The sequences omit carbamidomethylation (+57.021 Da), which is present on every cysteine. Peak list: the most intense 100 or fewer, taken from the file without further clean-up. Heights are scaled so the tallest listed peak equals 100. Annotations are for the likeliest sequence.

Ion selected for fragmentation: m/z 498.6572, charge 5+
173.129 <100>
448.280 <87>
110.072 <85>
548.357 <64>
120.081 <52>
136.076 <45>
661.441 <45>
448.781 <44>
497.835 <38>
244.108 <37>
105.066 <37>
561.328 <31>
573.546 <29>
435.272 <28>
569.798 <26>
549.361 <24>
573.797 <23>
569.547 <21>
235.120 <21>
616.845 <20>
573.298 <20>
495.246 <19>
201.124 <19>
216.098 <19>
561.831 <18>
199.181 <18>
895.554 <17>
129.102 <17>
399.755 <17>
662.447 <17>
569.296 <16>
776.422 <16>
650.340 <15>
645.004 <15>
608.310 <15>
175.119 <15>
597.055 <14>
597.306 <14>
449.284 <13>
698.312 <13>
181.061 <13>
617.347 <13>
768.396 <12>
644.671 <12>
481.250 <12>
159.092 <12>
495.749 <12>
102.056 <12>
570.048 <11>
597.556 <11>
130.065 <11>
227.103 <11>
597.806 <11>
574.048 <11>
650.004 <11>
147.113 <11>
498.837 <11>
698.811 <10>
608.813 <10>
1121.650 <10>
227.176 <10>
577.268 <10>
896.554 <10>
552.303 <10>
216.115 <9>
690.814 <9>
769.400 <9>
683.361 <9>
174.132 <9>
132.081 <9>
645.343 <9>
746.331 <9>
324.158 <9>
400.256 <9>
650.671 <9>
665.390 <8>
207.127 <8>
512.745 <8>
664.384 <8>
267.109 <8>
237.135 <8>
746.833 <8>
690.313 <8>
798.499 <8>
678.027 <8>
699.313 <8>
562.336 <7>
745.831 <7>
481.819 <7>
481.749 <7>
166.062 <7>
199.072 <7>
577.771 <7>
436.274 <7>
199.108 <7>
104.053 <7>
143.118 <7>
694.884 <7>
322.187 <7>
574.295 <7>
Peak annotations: 175.119: y1 +R, 322.187: y2 +F, 435.272: y3 +L, 548.357: y4 +L, 661.441: y5 +I, 798.499: y6 +H, 399.755: y6++, 895.554: y7 +P, 448.280: y7++, 1121.650: y9 +PE, 561.328: y9++, 644.671: y15+++, 481.250: y19^5, 216.098: b2 +SQ, 616.845: y10-H2O++, 199.072: b2-NH3, 199.108: int. EP-CO, 199.181: int. IL-CO, 216.115: int. GW-CO, 227.103: int. EP, 227.176: int. IL, 235.120: int. PH, 237.135: int. VH, 244.108: int. GW, 267.109: int. HE, 324.158: int. PEP, 102.056: Imm-E, 104.053: Imm-M, 110.072: Imm-H, 120.081: Imm-F, 136.076: Imm-Y, 159.092: Imm-W, 400.256: y6++ isotope, 436.274: y3 isotope, 448.781: y7++ isotope, 449.284: y7++ 2nd isotope, 549.361: y4 isotope, 561.831: y9++ isotope, 562.336: y9++ 2nd isotope, 617.347: y10-H2O++ isotope, 645.004: y15+++ isotope, 645.343: y15+++ 2nd isotope, 662.447: y5 isotope, 896.554: y7 isotope
First choice: SQGWVHYMIHEPEPHILLFR
How sure: 0.99
Formula: C117H169N31O28S | Theoretical neutral mass: 2488.2474 Da | Precursor error: +0.9 ppm | From protein: Cyclin-dependent kinases regulatory subunit 1 (CKS1B, P61024) | Residues: 51-70 | Residues whose order the peaks leave open: G3-V5, H6-E11, P12-E13

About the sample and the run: Taxon: Homo sapiens. Recorded for this sample: extract: K-GG peptide immunoprecipitation. Ions fragmented via HCD.